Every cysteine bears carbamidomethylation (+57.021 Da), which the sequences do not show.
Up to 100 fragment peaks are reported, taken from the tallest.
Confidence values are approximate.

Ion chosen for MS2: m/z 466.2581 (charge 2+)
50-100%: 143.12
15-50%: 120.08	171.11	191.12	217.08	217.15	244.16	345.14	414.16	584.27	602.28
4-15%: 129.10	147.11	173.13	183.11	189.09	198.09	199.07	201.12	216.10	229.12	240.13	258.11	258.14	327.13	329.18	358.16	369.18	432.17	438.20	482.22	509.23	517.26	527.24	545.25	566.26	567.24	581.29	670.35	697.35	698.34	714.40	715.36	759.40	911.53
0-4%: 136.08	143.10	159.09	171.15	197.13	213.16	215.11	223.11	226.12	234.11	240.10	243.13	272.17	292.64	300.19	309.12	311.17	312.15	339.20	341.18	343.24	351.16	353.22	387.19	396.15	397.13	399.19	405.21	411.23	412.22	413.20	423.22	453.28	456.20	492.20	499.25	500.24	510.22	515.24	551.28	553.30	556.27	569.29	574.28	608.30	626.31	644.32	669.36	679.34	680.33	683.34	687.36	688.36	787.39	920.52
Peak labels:
143.12  a2
171.11  b2
217.15  y2
240.13  b3-H2O
258.14  b3
300.19  SLV internal
311.17  QSL-H2O internal
327.13  SEQ-H2O internal
329.18  QSL internal
345.14  SEQ internal
369.18  b4-H2O
387.19  b4
432.17  SEQS internal
515.24  b5
574.28  a6
584.27  b6-H2O
602.28  b6
687.36  a7
697.35  b7-H2O
698.34  b7-NH3
715.36  b7
Proposed peptides:
#1 GISEQSLVV | confident
Chemical formula: C40H70N10O15
Monoisotopic mass: 930.5022 Da
Precursor error: -0.6 ppm
Matched intensity: 42%
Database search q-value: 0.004
Protein match: Alpha-2-antiplasmin (SERPINF2, P08697)
Residues: 367-375
Measured neutral mass: 930.502 Da
Peptide ends: one end was not made by the enzyme
Order not shown by the fragments: G1-I2

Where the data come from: Taxonomy: Homo sapiens. Proteolysis: trypsin. MS/MS on LTQ Orbitrap Elite, fragmentation by HCD.